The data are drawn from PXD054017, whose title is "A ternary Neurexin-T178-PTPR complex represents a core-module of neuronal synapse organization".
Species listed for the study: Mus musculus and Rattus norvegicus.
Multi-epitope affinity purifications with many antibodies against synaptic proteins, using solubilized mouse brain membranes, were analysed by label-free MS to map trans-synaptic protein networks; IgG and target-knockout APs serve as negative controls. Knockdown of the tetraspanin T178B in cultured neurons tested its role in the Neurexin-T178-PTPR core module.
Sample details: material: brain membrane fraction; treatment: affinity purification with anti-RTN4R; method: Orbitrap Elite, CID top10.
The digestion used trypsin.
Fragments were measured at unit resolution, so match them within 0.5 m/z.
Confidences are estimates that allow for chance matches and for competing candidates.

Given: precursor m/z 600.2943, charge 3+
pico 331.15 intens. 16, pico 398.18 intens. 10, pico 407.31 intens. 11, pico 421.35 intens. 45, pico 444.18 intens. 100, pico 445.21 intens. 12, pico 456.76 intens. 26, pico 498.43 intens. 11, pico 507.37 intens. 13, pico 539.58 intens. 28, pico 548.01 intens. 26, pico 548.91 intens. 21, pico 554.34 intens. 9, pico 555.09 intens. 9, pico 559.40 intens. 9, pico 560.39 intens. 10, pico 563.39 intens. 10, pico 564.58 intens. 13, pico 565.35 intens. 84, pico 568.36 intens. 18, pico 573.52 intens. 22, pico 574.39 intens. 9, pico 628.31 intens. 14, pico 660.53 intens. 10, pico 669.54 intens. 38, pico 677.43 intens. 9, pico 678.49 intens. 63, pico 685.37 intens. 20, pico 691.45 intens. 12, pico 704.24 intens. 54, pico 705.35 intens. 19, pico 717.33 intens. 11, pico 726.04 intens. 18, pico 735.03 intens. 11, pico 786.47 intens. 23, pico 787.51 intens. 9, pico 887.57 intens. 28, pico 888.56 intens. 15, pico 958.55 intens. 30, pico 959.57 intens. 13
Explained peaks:
331.15  y3 +PSK
628.31  y6 +PLS
685.37  y7 +G
786.47  y8 +T
887.57  y9 +T
958.55  y10 +A
678.49  y13(2+) +PYH
444.18  b4
704.24  b6 +PY
421.35  b7(2+) +H
456.76  b8(2+) +A
507.37  b9(2+) +T
691.45  b13(2+)
735.03  b14(2+) +S
669.54  y13-H2O(2+)
445.21  b4 13C
705.35  b6 13C
787.51  y8 13C
888.56  y9 13C
959.57  y10 13C
Best candidate: [Formyl]-GRSDPYHATTGPLSPSK 0.75 or GRS[Formyl]DPYHATTGPLSPSK 0.05
Positional isomers that this scan does not fully resolve.
Neutral mass: 1797.861 Da